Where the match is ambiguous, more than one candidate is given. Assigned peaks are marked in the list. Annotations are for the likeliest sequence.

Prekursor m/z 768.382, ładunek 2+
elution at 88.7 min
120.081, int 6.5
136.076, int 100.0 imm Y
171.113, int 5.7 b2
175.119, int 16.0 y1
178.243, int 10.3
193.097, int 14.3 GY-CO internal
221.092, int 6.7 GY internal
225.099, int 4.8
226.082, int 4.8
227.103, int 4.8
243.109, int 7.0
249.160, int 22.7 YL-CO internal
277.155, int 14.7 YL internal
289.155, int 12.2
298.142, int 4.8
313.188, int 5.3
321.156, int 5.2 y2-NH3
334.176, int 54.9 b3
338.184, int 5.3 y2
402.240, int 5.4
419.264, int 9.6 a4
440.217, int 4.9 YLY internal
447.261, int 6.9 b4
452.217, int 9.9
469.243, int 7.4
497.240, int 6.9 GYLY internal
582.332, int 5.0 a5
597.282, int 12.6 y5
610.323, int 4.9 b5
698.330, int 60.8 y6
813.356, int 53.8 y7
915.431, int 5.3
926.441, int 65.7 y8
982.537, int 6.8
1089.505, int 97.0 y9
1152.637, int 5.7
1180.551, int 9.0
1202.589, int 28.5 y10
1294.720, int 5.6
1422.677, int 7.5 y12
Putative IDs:
- LGYLYIDTGAMYR 0.99
Elemental formula: C71H106N16O20S; Intensity explained: 84%; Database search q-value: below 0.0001; Neutral mass: 1534.749 Da; Stretches of unproven order: G9-M11

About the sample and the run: Sample from Moorella thermoacetica ATCC 39073. Conditions of this sample: strain: ATCC 39073. Digestion enzyme: trypsin. Acquisition details: instrument Orbitrap Fusion Lumos, fragmentation HCD.